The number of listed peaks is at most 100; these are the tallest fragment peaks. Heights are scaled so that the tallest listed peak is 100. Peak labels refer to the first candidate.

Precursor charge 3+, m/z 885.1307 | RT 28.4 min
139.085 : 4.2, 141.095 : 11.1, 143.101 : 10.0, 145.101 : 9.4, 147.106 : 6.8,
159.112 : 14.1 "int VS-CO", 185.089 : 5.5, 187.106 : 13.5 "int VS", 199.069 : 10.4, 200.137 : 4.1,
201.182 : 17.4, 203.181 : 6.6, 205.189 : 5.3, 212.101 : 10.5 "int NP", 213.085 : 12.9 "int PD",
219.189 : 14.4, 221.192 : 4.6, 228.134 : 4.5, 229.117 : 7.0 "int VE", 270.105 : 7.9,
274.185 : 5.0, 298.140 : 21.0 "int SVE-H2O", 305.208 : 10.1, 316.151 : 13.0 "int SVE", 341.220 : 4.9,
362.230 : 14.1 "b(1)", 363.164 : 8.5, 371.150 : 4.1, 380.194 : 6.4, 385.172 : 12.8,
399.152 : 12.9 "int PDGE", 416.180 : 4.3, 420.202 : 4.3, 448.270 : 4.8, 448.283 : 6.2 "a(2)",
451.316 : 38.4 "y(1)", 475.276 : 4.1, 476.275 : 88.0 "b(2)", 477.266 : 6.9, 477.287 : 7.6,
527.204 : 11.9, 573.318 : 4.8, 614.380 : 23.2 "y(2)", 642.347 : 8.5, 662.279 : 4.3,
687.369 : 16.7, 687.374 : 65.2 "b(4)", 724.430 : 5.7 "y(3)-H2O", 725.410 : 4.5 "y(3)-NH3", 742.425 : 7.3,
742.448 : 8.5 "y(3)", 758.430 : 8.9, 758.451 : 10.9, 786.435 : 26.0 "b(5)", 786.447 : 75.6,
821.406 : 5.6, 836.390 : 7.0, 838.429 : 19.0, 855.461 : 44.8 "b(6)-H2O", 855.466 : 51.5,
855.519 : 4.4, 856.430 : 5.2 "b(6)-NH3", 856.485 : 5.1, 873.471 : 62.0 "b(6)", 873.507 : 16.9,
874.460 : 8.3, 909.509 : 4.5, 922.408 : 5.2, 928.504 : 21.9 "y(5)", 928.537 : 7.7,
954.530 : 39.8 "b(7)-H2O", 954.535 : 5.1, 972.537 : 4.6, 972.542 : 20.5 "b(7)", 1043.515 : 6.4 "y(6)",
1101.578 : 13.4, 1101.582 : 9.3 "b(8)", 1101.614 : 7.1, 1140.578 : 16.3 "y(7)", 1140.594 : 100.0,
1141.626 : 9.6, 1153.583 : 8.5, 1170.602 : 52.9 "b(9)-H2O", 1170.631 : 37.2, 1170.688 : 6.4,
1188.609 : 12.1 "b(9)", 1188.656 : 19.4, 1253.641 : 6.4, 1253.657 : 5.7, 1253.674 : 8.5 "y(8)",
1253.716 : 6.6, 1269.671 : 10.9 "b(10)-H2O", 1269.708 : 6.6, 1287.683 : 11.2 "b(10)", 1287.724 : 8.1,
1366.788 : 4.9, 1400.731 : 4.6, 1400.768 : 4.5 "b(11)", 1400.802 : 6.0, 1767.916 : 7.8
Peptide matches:
1. [iTRAQ8plex]-GNPNVSVESVILPDGEQYK[iTRAQ8plex] - 0.99
Formula: C103[13C]14H189N29[15N]2O38; Calculated mass: 2652.4220 Da; Error: -19.5 ppm; Bond coverage: 16 of 18; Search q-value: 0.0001; From protein: 3-dehydroquinate synthase, chloroplastic (Ahy_Scaffold1g107126, A0A444WUN5); Measured neutral mass: 2652.370 Da

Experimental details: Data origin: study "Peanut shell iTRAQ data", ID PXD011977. The material is from Arachis hypogaea. Conditions of this sample: run type: fraction series; material: shell; extract: high-pH reversed-phase peptide fraction; itraq channels: mixed treatment conditions. Digestion enzyme: trypsin. Data were collected on TripleTOF 5600.